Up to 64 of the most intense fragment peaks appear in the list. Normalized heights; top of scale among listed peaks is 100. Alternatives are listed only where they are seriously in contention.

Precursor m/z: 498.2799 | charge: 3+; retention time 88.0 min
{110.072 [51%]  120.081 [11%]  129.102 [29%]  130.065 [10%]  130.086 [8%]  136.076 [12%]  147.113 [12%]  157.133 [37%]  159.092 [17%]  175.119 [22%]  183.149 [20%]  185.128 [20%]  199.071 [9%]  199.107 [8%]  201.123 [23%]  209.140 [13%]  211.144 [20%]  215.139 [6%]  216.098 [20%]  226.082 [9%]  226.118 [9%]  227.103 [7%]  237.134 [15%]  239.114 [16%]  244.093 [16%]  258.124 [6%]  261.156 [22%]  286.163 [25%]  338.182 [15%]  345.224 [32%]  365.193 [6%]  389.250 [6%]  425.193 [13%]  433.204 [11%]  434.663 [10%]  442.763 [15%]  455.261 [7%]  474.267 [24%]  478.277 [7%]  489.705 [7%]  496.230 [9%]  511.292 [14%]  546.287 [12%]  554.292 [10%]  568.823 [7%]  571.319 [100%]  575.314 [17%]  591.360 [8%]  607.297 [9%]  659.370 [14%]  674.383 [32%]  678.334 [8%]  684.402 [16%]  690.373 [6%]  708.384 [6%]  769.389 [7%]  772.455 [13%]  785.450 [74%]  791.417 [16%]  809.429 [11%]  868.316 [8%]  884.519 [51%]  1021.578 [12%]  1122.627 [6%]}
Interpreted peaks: 175.119 is y1+, 345.224 is y3+, 474.267 is y4+, 571.319 is y5+, 286.163 is y5++, 684.402 is y6+, 785.450 is y7+, 884.519 is y8+, 442.763 is y8++, 1021.578 is y9+, 511.292 is y9++, 1122.627 is y10+, 690.373 is y12++, 185.128 is b2+, 708.384 is b6+, 809.429 is b7+, 554.292 is y5-NH3+, 791.417 is b7-H2O+, 157.133 is a2+, 183.149 is int IP-CO, 199.107 is int PE-CO, 201.123 is int VT, 209.140 is int HV-CO, 211.144 is int IP, 215.139 is int TI, 227.103 is int PE, 237.134 is int HV, 239.114 is int TH, 258.124 is int AW, 338.182 is int THV, 425.193 is int WTH, 496.230 is int AWTH, 110.072 is immonium H, 159.092 is immonium W
Candidates, best first:
1) IAWTHVTIPEGLR 99%
Modified residues: none | Elemental formula: C69H109N19O18 | Calculated monoisotopic mass: 1491.8198 Da | Precursor mass error: -1.3 ppm | Share of listed intensity explained: 68% | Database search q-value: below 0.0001 | Protein match: Toll interacting protein (tollip, A0A8P4KDU9) | Location: 128-140 | Organism: Dicentrarchus labrax | Observed mass: 1491.818 Da

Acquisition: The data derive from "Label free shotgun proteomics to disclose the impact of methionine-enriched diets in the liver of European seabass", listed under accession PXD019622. Organism(s): Dicentrarchus labrax. Experimental condition: material: liver; time: 85 days of feeding. Protein cleavage by trypsin. Mass spectrometer: Q Exactive.